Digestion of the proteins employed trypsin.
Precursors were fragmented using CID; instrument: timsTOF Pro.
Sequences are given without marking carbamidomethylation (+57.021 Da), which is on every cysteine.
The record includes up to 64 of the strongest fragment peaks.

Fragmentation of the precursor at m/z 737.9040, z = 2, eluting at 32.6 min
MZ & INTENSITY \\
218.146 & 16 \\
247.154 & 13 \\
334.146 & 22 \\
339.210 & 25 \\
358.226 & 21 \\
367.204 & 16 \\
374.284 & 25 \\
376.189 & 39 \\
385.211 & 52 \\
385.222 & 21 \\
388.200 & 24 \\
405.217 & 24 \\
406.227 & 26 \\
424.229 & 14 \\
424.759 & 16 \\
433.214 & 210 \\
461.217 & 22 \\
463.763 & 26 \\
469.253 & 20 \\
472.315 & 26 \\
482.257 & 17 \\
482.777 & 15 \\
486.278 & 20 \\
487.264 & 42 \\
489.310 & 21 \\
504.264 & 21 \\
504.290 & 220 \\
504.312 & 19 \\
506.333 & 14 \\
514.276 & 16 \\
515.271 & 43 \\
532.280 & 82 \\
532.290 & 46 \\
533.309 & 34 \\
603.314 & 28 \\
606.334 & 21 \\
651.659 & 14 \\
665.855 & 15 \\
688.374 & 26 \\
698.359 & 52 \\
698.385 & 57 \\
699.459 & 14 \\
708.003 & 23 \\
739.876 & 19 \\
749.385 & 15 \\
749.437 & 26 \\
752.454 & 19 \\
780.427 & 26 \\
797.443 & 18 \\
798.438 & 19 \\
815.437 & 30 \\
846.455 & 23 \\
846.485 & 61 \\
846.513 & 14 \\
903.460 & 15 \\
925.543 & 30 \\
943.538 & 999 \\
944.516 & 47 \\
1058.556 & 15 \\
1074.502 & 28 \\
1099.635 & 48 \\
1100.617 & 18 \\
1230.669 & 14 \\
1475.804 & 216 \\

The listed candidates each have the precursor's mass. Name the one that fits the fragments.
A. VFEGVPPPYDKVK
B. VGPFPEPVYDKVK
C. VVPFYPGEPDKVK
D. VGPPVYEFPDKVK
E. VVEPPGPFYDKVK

VFEGVPPPYDKVK, listed as A.

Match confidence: 99%
Assignments:
334.146  internal FEG
374.284  y3
376.189  b3
405.217  a4
433.214  b4
463.763  y8-17^2+
489.310  y4
504.290  a5
514.276  b5-18
532.280  b5
606.334  y11-17^2+
688.374  y12^2+
698.359  internal PPPYDK
749.437  y6
846.485  y7
943.538  y8
1099.635  y10